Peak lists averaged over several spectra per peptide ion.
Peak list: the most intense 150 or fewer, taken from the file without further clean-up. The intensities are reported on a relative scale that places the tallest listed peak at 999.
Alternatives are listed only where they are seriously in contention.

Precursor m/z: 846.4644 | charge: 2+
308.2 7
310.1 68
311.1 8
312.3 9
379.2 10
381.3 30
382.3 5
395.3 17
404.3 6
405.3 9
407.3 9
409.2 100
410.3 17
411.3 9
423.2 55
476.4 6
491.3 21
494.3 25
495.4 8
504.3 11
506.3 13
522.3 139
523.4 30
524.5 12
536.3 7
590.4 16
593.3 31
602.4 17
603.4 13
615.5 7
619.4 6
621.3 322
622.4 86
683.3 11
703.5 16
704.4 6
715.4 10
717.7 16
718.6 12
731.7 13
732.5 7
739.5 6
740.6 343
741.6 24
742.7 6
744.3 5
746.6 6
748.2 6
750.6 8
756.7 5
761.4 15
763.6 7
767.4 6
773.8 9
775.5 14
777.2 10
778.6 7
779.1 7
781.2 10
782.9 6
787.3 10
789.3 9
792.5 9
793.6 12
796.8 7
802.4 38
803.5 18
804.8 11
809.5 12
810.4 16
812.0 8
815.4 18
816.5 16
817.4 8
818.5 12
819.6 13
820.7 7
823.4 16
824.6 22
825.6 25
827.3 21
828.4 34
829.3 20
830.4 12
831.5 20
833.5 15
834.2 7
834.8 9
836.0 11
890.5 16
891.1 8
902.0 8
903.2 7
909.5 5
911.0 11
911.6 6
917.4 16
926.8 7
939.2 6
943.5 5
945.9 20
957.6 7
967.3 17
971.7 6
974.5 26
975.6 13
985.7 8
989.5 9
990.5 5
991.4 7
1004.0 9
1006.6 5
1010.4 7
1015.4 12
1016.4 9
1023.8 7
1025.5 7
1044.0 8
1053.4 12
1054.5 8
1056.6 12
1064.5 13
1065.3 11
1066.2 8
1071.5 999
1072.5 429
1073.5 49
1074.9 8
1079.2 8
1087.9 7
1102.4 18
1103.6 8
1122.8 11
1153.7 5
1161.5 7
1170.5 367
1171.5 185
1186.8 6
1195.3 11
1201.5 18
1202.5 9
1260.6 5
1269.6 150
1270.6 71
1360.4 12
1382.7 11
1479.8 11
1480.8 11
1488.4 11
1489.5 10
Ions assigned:
310.1 b3
423.2 b4
491.3 y5
494.3 a5
522.3 b5
523.4 b5 isotope
593.3 a6
621.3 b6
622.4 b6 isotope
740.6 y15++
802.4 y8
803.5 y8 isotope
974.5 y10
975.6 y10 isotope
1071.5 y11
1072.5 y11 isotope
1170.5 y12
1171.5 y12 isotope
1269.6 y13
Interpretation: PDPIVVPGDVIVSAEGK - very high, 99%
Elemental formula: C76H126N18O25
Theoretical neutral mass: 1690.9142 Da
Share of listed intensity explained: 68%

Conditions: Sampled organism(s): Rattus norvegicus. Acquired with CID fragmentation. Fragment masses are of low resolution, good to about 0.5 m/z.